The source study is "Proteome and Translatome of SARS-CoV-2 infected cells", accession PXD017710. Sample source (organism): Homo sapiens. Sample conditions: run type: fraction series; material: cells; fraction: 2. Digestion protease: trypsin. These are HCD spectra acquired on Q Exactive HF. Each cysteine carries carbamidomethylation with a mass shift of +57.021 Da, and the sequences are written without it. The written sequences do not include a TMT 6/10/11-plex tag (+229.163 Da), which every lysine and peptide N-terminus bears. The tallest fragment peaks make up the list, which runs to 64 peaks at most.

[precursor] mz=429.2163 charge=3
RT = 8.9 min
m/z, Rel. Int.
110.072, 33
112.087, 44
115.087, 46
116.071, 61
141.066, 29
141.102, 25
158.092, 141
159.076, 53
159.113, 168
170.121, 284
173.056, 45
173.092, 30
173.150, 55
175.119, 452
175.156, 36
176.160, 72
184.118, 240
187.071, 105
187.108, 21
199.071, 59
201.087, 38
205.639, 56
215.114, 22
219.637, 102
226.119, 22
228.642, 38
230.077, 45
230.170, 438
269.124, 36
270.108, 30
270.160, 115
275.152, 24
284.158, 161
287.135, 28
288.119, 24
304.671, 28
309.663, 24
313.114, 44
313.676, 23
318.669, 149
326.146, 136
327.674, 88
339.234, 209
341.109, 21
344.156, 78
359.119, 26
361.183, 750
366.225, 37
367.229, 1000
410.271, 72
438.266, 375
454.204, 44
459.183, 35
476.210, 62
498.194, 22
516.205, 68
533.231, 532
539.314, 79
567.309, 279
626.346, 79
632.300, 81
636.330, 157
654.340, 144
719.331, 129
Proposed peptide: HAESVGDGER (0.99)
Formula: C49[13C]4H85N16[15N]O20
Mass error: +0.7 ppm
Matched intensity: 83%
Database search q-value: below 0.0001
Protein match: Alpha-2-macroglobulin receptor-associated protein (LRPAP1, P30533)
Protein's organism: Homo sapiens
Neutral mass: 1284.627 Da
Residues whose order the peaks leave open: G8-E9
Peak identities: 110.07 = imm H, 112.09 = imm R-NH3, 158.09 = y1-NH3, 159.08 = internal GE-CO, 159.11 = internal SV-CO, 173.06 = internal GD, 173.09 = internal AE-CO, 175.12 = y1, 184.12 = b1²⁺, 187.07 = internal GE, 187.11 = internal SV, 201.09 = internal AE, 219.64 = b2²⁺, 230.08 = internal GDG, 230.17 = cleaved tag, 270.11 = internal AES-H2O, 275.15 = b3-H2O²⁺, 284.16 = b3²⁺, 287.14 = y2-NH3, 288.12 = internal AES, 318.67 = b4-H2O²⁺, 327.67 = b4²⁺, 339.23 = a1, 344.16 = y3-NH3, 359.12 = internal GDGE, 361.18 = y3, 367.23 = b1, 410.27 = a2, 438.27 = b2, 459.18 = y4-NH3, 476.21 = y4, 516.21 = y5-NH3, 533.23 = y5, 539.31 = a3, 567.31 = b3, 626.35 = a4, 632.30 = y6, 636.33 = b4-H2O, 654.34 = b4, 719.33 = y7